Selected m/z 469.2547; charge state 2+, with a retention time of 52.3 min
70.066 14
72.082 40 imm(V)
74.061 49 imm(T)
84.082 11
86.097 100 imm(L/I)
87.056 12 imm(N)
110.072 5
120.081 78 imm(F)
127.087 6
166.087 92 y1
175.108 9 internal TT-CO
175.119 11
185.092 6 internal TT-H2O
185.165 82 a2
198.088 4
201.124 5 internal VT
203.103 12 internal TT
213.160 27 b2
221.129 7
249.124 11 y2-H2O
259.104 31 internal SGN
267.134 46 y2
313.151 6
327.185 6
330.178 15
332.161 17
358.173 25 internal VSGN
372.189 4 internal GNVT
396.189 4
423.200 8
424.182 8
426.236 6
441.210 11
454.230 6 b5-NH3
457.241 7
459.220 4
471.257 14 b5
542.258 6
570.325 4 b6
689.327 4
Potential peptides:
  IVSGNVTTF (prob. 0.99)
Mods: none | Elemental formula: C42H68N10O14 | Calculated monoisotopic mass: 936.4916 Da | Backbone bonds with an ion: 5 of 8 | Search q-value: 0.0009 | Protein match: S-adenosylmethionine synthase (mat, P0CW62) | Location: 397-405 | Species: Methanococcus maripaludis | Precursor neutral mass: 936.495 Da | Stretches of unproven order: I1-V2, S3-N5

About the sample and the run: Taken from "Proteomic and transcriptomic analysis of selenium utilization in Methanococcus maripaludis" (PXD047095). Source species: Methanococcus maripaludis. The sample: strain: JJ (DSM 2067); genome: CP026606; material: cells; medium: McSe medium. Digestion enzyme: trypsin. Instrument = Q Exactive; fragmentation = HCD.